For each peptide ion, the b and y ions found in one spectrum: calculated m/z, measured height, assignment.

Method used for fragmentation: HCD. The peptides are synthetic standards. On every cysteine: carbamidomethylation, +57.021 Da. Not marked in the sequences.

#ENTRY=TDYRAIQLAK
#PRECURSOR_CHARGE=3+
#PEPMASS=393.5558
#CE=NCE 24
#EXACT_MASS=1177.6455
147.113; 15.0 <y1> | 217.082; 12.0 <b2> | 218.150; 10.0 <y2> | 304.145; 2.0 <b5++> | 331.234; 8.0 <y3> | 400.261; 5.0 <y7++> | 424.717; 4.0 <b7++> | 459.293; 9.0 <y4>
481.793; 100.0 <y8++> | 539.306; 100.0 <y9++> | 607.283; 6.0 <b5> | 720.367; 4.0 <b6> | 848.426; 2.0 <b7>

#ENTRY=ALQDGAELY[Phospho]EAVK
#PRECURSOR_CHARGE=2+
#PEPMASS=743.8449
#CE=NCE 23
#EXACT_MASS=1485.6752
147.113; 25.0 <y1> | 185.128; 27.0 <b2> | 313.187; 30.0 <b3> | 317.218; 4.0 <y3> | 428.214; 25.0 <b4> | 446.261; 13.0 <y4> | 485.235; 5.0 <b5> | 556.273; 16.0 <b6>
651.784; 100.0 <y11++> | 689.291; 40.0 <y5> | 802.375; 42.0 <y6> | 931.417; 30.0 <y7> | 1002.454; 20.0 <y8> | 1059.476; 48.0 <y9> | 1174.503; 85.0 <y10>

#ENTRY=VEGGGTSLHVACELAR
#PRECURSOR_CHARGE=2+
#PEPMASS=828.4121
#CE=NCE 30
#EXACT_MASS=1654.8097
175.119; 14.0 <y1> | 229.118; 11.0 <b2> | 246.156; 4.0 <y2> | 286.140; 2.0 <b3> | 359.240; 12.0 <y3> | 478.243; 16.0 <y8++> | 488.283; 5.0 <y4> | 534.785; 4.0 <y9++>
578.301; 8.0 <y10++> | 628.824; 6.0 <y11++> | 648.313; 23.0 <y5> | 649.296; 2.0 <b13++> | 657.335; 11.0 <y12++> | 685.846; 12.0 <y13++> | 701.346; 5.0 <b8> | 705.838; 2.0 <b14++>
714.357; 84.0 <y14++> | 719.350; 83.0 <y6> | 778.878; 39.0 <y15++> | 818.419; 64.0 <y7> | 838.405; 28.0 <b9> | 937.474; 21.0 <b10> | 955.478; 100.0 <y8> | 1008.511; 8.0 <b11>
1068.562; 23.0 <y9> | 1155.594; 27.0 <y10> | 1168.542; 2.0 <b12> | 1256.642; 8.0 <y11> | 1297.584; 4.0 <b13> | 1313.663; 4.0 <y12> | 1370.685; 2.0 <y13> | 1410.668; 1.0 <b14>
1427.706; 24.0 <y14> | 1481.705; 2.0 <b15> | 1556.749; 2.0 <y15>

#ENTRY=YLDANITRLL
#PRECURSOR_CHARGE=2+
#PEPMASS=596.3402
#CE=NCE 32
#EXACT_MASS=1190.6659
245.186; 2.0 <y2> | 277.155; 14.0 <b2> | 392.182; 14.0 <b3> | 401.287; 5.0 <y3> | 463.219; 1.0 <b4> | 502.335; 23.0 <y4> | 577.262; 1.0 <b5> | 615.419; 14.0 <y5>
729.462; 24.0 <y6> | 800.499; 30.0 <y7> | 915.526; 100.0 <y8> | 947.495; 2.0 <b8> | 1028.610; 12.0 <y9>

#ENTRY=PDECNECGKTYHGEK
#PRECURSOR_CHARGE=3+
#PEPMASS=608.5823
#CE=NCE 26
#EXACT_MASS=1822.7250
147.113; 9.0 <y1> | 213.087; 23.0 <b2> | 276.155; 3.0 <y2> | 333.177; 10.0 <y3> | 342.130; 9.0 <b3> | 367.677; 2.0 <y6++> | 431.725; 1.0 <y7++> | 460.235; 2.0 <y8++>
470.236; 5.0 <y4> | 502.160; 2.0 <b4> | 540.251; 14.0 <y9++> | 596.224; 2.0 <b10++> | 604.772; 3.0 <y10++> | 616.203; 4.0 <b5> | 633.299; 6.0 <y5> | 661.793; 8.0 <y11++>
734.347; 14.0 <y6> | 741.809; 29.0 <y12++> | 745.246; 9.0 <b6> | 746.285; 8.0 <b12++> | 774.796; 5.0 <b13++> | 806.330; 65.0 <y13++> | 839.317; 18.0 <b14++> | 863.843; 100.0 <y14++>
919.463; 5.0 <y8> | 962.298; 1.0 <b8> | 1079.494; 2.0 <y9>

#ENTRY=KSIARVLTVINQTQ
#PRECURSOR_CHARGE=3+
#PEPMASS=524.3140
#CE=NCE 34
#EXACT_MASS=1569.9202
147.076; 100.0 <y1> | 216.134; 2.0 <b2> | 248.124; 26.0 <y2> | 384.758; 3.0 <b7++> | 435.282; 10.0 <b8++> | 484.816; 45.0 <b9++> | 541.358; 23.0 <b10++> | 598.380; 22.0 <b11++>
655.425; 1.0 <b6> | 662.409; 9.0 <b12++> | 712.933; 2.0 <b13++> | 768.509; 4.0 <b7> | 869.557; 4.0 <b8> | 968.625; 12.0 <b9> | 1081.709; 8.0 <b10> | 1195.752; 6.0 <b11>

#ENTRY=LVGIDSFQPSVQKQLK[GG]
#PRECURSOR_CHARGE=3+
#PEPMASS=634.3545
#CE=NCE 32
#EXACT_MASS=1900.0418
213.160; 34.0 <b2> | 261.156; 36.0 <y1> | 270.181; 21.0 <b3> | 374.240; 17.0 <y2> | 383.265; 2.0 <b4> | 498.292; 5.0 <b5> | 502.298; 3.0 <y3> | 521.306; 17.0 <y8++>
585.324; 5.0 <b6> | 630.393; 16.0 <y4> | 702.386; 2.0 <y11++> | 732.393; 4.0 <b7> | 758.452; 15.0 <y5> | 759.899; 2.0 <y12++> | 816.441; 2.0 <y13++> | 844.952; 7.0 <y14++>
857.520; 11.0 <y6> | 860.451; 4.0 <b8> | 894.486; 2.0 <y15++> | 944.552; 10.0 <y7> | 1041.605; 100.0 <y8> | 1143.604; 1.0 <b11> | 1169.664; 2.0 <y9> | 1316.732; 2.0 <y10>

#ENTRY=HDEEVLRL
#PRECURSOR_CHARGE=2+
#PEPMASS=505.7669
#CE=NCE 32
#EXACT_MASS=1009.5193
132.102; 5.0 <y1> | 253.093; 55.0 <b2> | 288.203; 5.0 <y2> | 382.136; 4.0 <b3> | 401.287; 5.0 <y3> | 440.220; 11.0 <b7++> | 500.355; 12.0 <y4> | 511.178; 7.0 <b4>
610.247; 9.0 <b5> | 629.398; 16.0 <y5> | 723.331; 3.0 <b6> | 758.441; 61.0 <y6> | 873.468; 100.0 <y7> | 879.432; 1.0 <b7>

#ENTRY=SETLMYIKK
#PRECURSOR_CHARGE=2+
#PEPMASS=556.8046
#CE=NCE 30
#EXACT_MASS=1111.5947
147.113; 24.0 <y1> | 217.082; 93.0 <b2> | 275.208; 34.0 <y2> | 318.130; 37.0 <b3> | 388.292; 15.0 <y3> | 398.243; 3.0 <y6++> | 431.214; 7.0 <b4> | 448.767; 28.0 <y7++>
513.289; 5.0 <y8++> | 551.355; 34.0 <y4> | 562.254; 3.0 <b5> | 682.396; 69.0 <y5> | 725.317; 3.0 <b6> | 795.480; 43.0 <y6> | 896.527; 100.0 <y7> | 1025.570; 1.0 <y8>

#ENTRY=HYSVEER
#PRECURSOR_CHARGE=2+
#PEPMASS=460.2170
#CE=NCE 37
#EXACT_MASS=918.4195
175.119; 58.0 <y1> | 301.130; 52.0 <b2> | 304.162; 62.0 <y2> | 388.162; 4.0 <b3> | 433.204; 6.0 <y3> | 487.230; 2.0 <b4> | 532.273; 9.0 <y4> | 616.273; 3.0 <b5>
619.305; 100.0 <y5> | 782.368; 94.0 <y6>

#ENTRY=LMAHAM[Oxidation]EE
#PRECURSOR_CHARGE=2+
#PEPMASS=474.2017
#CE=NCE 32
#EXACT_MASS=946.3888
148.060; 96.9 <y1> | 245.132; 36.7 <b2> | 262.636; 4.1 <b5++> | 277.103; 12.2 <y2> | 336.154; 16.3 <b6++> | 400.675; 7.1 <b7++> | 424.138; 19.4 <y3> | 453.228; 30.6 <b4>
495.176; 19.4 <y4> | 524.265; 67.3 <b5> | 632.234; 38.8 <y5> | 671.300; 75.5 <b6> | 703.272; 100.0 <y6> | 800.343; 36.7 <b7> | 834.312; 85.7 <y7>

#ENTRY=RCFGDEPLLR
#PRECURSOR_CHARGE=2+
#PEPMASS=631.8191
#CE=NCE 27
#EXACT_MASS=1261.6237
175.119; 30.0 <y1> | 288.203; 2.0 <y2> | 317.139; 2.0 <b2> | 431.679; 6.0 <b7++> | 488.221; 1.0 <b8++> | 498.340; 50.0 <y4> | 544.763; 2.0 <b9++> | 553.769; 2.0 <y9++>
627.382; 83.0 <y5> | 636.256; 100.0 <b5> | 742.409; 1.0 <y6> | 765.298; 43.0 <b6> | 799.431; 2.0 <y7> | 946.499; 4.0 <y8> | 975.435; 12.0 <b8> | 1088.519; 15.0 <b9>
1106.530; 9.0 <y9>

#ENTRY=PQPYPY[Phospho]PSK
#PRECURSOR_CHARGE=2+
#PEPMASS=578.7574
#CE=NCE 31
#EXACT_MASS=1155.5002
147.113; 4.0 <y1> | 226.119; 77.0 <b2> | 234.145; 2.0 <y2> | 331.198; 17.0 <y3> | 336.144; 2.0 <y5++> | 417.675; 2.0 <y6++> | 466.202; 8.0 <y7++> | 486.235; 3.0 <b4>
574.227; 4.0 <y4> | 671.280; 81.0 <y5> | 826.317; 2.0 <b6> | 834.343; 12.0 <y6> | 931.396; 100.0 <y7>